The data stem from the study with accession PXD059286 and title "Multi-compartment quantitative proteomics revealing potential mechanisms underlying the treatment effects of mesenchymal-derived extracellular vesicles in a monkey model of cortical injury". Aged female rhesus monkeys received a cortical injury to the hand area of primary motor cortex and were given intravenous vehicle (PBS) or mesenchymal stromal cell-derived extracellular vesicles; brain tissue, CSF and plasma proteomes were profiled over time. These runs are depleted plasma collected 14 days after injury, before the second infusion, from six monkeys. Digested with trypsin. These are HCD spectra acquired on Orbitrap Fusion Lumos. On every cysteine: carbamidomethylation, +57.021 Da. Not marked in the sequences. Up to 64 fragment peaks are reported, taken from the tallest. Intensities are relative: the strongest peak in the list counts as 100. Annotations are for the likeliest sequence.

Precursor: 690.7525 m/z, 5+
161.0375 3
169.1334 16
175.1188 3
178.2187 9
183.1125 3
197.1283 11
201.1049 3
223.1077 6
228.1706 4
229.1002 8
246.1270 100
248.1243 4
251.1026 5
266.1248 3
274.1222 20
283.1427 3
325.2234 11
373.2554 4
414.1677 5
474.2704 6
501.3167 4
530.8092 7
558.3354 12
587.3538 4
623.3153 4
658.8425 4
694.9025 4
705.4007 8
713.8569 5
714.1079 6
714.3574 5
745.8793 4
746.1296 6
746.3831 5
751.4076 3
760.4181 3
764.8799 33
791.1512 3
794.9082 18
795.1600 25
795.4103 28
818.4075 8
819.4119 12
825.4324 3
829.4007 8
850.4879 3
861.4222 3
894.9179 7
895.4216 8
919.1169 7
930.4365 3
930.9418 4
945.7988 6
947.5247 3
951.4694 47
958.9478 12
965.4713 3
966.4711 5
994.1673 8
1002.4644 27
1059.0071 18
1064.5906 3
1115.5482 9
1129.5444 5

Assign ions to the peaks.
246.1270	a2
951.4694	y25+++
764.8799	y12++
1002.4644	y17++
274.1222	b2
1059.0071	y18++
169.1334	int(PV-CO)
558.3354	y5
958.9478	y16++
197.1283	int(PV)
325.2234	int(PVK)
1115.5482	y19++
895.4216	y14++ iso1
829.4007	y13++
994.1673	y26+++
705.4007	y6
919.1169	y24+++
894.9179	y14++
658.8425	y10++
623.3153	int(PPENGK)
501.3167	y4
930.9418	y15++ iso1
228.1706	int(VK)
373.2554	y3
175.1188	y1
930.4365	y15++
861.4222	b23+++

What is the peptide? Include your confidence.
1) CLPVKPPENGKIISGAMEPDREYYFGQVVR, 99%

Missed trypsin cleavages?
Missed sites: 2, after K11 and R21.